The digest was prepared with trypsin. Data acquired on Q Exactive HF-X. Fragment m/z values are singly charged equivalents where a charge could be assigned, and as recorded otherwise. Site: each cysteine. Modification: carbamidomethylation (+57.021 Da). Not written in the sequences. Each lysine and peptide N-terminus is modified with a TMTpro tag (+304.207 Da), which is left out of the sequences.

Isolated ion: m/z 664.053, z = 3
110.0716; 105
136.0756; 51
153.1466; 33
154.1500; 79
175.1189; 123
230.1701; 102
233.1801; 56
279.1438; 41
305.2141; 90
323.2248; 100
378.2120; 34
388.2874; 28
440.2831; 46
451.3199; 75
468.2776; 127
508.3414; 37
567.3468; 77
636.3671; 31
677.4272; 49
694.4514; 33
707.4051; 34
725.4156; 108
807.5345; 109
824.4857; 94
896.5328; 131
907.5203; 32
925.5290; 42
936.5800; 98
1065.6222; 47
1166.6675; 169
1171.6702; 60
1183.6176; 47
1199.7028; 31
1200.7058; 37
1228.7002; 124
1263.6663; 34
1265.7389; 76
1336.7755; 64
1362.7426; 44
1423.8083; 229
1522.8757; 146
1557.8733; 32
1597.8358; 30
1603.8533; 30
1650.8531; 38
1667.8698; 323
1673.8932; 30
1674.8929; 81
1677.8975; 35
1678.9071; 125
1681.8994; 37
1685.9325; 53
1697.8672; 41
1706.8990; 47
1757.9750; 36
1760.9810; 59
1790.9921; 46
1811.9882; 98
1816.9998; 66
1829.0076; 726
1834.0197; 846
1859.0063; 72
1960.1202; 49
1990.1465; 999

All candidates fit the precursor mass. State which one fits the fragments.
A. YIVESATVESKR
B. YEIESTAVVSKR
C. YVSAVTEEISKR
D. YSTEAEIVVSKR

Candidate C. Totals of matched b and y ions: 4 for A, 4 for B, 16 for C and 4 for D.

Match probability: 0.99
Fragment assignments:
- Y immonium, 136.08
- y(1), 175.12
- intact tag, 305.21
- a(1), 440.28
- b(1), 468.28
- b(2), 567.35
- b(3)-H2O, 636.37
- y(3)-NH3, 677.43
- y(3), 694.45
- b(4)-H2O, 707.41
- b(4), 725.42
- y(4), 807.53
- b(5), 824.49
- b(6)-H2O, 907.52
- b(6), 925.53
- y(5), 936.58
- y(6), 1065.62
- y(7), 1166.67
- b(8), 1183.62
- y(8), 1265.74
- y(9), 1336.78
- y(10), 1423.81
- y(11), 1522.88
- parent, 1990.15